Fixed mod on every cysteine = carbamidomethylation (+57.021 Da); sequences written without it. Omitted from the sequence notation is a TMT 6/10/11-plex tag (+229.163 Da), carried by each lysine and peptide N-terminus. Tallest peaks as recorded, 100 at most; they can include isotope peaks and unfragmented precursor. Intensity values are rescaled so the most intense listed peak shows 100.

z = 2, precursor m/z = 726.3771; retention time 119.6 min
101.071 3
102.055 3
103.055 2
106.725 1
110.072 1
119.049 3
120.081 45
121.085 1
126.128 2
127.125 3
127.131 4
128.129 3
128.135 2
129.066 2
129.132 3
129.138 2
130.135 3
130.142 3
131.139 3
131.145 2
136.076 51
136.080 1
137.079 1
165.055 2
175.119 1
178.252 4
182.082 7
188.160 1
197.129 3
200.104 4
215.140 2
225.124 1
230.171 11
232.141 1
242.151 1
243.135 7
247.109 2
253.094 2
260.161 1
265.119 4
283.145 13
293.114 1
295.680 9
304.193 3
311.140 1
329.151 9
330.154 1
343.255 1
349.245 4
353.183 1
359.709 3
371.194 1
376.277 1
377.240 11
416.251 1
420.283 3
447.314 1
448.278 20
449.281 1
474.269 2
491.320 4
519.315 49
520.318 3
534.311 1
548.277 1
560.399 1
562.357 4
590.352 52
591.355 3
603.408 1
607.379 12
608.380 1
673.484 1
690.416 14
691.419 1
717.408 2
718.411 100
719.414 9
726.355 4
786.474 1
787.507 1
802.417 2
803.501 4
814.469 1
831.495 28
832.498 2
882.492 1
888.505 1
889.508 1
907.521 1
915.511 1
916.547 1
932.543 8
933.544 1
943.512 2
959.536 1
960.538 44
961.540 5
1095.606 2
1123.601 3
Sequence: FAAAQLEYFY
Assignment confidence: near certain, 99%
Chemical formula: C69[13C]4H99N12[15N]O18; Bonds covered: 9 of 9; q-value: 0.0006; Protein match: Isocitrate dehydrogenase [NADP] (Dhaf_1523, B8FP50); Taxon: Desulfitobacterium hafniense; Observed mass: 1450.740 Da; Order taken from the database: none
Fragment assignments:
m/z 182.082: y1 +Y
m/z 329.151: y2 +F
m/z 377.240: b1 +F
m/z 448.278: b2 +A
m/z 519.315: b3 +A
m/z 590.352: b4 +A
m/z 718.411: b5 +Q
m/z 831.495: b6 +L
m/z 960.538: b7 +E
m/z 1123.601: b8 +Y
m/z 311.140: y2-18
m/z 814.469: b6-17
m/z 943.512: b7-17
m/z 349.245: a1
m/z 420.283: a2
m/z 491.320: a3
m/z 562.357: a4
m/z 690.416: a5
m/z 803.501: a6
m/z 932.543: a7
m/z 1095.606: a8
m/z 200.104: AQ internal
m/z 215.140: LE-28 internal
m/z 225.124: LE-18 internal
m/z 242.151: QL internal
m/z 243.135: LE internal
m/z 265.119: EY-28 internal
m/z 293.114: EY internal
m/z 353.183: QLE-18 internal
m/z 371.194: QLE internal
m/z 101.071: imm Q
m/z 102.055: imm E
m/z 120.081: imm F
m/z 136.076: imm Y
m/z 230.171: cleaved tag
m/z 126.128: reporter
m/z 127.125: reporter
m/z 127.131: reporter
m/z 128.129: reporter
m/z 128.135: reporter
m/z 129.132: reporter
m/z 129.138: reporter
m/z 130.135: reporter
m/z 130.142: reporter
m/z 131.139: reporter
m/z 131.145: reporter
m/z 121.085: imm F+i
m/z 137.079: imm Y+i
m/z 330.154: y2+i
m/z 449.281: b2+i
m/z 520.318: b3+i
m/z 591.355: b4+i
m/z 691.419: a5+i
m/z 719.414: b5+i
m/z 832.498: b6+i
m/z 933.544: a7+i
m/z 961.540: b7+i

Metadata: Taxonomy: Desulfitobacterium hafniense DCB-2. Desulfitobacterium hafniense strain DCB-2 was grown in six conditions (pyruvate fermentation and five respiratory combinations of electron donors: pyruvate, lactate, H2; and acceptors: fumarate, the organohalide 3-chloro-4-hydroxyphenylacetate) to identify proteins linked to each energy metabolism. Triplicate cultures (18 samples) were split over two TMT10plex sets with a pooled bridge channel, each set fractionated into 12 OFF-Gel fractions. Conditions of this sample: strain: DCB-2; material: cells; extract: OFF-Gel peptide fraction; fraction: 01. enzyme=trypsin. The spectra come from Orbitrap Fusion Lumos, and fragmentation was by HCD.